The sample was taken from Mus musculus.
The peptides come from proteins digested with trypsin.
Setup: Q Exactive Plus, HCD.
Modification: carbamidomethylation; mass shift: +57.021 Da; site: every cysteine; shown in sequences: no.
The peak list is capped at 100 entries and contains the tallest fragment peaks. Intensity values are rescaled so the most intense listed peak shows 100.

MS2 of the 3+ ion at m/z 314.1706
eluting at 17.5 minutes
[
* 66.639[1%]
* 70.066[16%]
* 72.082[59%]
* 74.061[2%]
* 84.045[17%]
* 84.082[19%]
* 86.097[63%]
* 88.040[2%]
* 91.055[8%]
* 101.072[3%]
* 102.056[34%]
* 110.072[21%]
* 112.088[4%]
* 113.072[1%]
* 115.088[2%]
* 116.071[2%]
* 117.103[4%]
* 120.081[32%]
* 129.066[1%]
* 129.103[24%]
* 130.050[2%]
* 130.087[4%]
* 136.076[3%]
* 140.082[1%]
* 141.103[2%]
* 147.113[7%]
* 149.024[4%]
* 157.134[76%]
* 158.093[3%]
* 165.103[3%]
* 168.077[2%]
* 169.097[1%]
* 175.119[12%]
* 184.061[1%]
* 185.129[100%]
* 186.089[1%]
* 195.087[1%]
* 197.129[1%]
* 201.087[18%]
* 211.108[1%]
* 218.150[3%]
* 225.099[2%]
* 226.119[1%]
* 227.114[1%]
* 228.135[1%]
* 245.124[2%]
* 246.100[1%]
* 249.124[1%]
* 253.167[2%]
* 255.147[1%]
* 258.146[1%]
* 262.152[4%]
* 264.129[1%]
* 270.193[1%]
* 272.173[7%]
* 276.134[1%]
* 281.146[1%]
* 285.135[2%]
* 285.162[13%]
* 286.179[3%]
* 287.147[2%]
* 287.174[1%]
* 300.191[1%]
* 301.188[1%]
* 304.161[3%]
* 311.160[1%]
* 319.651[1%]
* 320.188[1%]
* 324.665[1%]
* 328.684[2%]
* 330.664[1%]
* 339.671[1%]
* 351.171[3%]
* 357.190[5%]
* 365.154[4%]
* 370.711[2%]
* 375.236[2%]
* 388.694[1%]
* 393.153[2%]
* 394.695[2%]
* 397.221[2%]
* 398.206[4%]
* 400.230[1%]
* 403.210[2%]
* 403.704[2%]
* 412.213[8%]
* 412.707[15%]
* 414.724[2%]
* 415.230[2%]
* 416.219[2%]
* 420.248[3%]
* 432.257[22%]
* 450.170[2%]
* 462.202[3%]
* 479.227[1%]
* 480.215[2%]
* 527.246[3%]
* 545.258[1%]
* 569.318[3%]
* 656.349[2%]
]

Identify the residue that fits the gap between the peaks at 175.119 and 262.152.
Spacing 87.033 -> serine (S), residue mass 87.032.

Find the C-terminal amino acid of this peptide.
R, arginine.

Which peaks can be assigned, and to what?
175.119,y1 +R
262.152,y2 +S
375.236,y3 +L
432.257,y4 +G
569.318,y5 +H
285.162,y5²⁺
656.349,y6 +S
357.190,y7²⁺ +G
281.146,y8³⁺ +Q
228.135,b2 +VQ
158.093,y1-NH3
245.124,y2-NH3
415.230,y4-NH3
412.213,y8-H2O²⁺
412.707,y8-NH3²⁺
211.108,b2-NH3
258.146,int GLS
72.082,V immonium
84.045,Q-NH3 immonium
86.097,L/I immonium
101.072,Q immonium
110.072,H immonium
112.088,R-NH3 immonium

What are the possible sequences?
- VQGSHGLSR - high, 99%